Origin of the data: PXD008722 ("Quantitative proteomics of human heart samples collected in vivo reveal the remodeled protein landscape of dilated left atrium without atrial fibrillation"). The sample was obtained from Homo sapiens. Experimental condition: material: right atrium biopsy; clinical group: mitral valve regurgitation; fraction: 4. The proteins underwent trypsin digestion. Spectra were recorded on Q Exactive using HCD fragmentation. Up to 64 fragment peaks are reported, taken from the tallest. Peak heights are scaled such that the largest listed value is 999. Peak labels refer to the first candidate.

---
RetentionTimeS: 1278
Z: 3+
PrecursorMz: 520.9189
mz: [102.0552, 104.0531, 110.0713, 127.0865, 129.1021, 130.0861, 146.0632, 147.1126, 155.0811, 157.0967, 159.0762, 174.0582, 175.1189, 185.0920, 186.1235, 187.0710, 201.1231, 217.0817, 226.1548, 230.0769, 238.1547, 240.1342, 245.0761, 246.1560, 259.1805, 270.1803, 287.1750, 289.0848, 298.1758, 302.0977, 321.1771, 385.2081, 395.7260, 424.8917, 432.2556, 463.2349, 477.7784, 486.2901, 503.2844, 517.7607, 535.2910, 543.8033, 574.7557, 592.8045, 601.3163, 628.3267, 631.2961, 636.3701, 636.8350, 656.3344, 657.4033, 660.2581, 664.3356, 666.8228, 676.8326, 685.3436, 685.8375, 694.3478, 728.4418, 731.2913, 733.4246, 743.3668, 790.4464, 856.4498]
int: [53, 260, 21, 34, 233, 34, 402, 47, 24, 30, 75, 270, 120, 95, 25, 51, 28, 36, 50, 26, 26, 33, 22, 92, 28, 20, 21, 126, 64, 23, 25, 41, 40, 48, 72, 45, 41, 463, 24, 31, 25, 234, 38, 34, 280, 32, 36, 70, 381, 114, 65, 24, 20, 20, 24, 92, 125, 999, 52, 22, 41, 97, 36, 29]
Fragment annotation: 175.1189 (y1) | 432.2556 (y4) | 657.4033 (y6) | 728.4418 (y7) | 486.2901 (y9²⁺) | 543.8033 (y10²⁺) | 601.3163 (y11²⁺) | 636.8350 (y12²⁺) | 424.8917 (y12³⁺) | 694.3478 (y13²⁺) | 463.2349 (y13³⁺) | 174.0582 (b1) | 289.0848 (b2) | 477.7784 (y9-NH3²⁺) | 535.2910 (y10-NH3²⁺) | 592.8045 (y11-NH3²⁺) | 628.3267 (y12-NH3²⁺) | 685.3436 (y13-H2O²⁺) | 685.8375 (y13-NH3²⁺) | 146.0632 (a1) | 159.0762 (int. DA-CO) | 186.1235 (int. KG) | 187.0710 (int. DA) | 201.1231 (int. SL) | 226.1548 (int. PK) | 302.0977 (int. DAD) | 104.0531 (imm. M)
Sequence: (+42.01)-MDADDSRAPKGSLR
ID confidence: almost certain
Could also be: none close
Mods: acetylation on the N-terminus; Formula: C62H105N21O24S; Monoisotopic mass: 1559.7362 Da; Intensity explained: 73%; Bonds covered: 9 of 13; Taxon: Homo sapiens; Precursor neutral mass: 1559.735 Da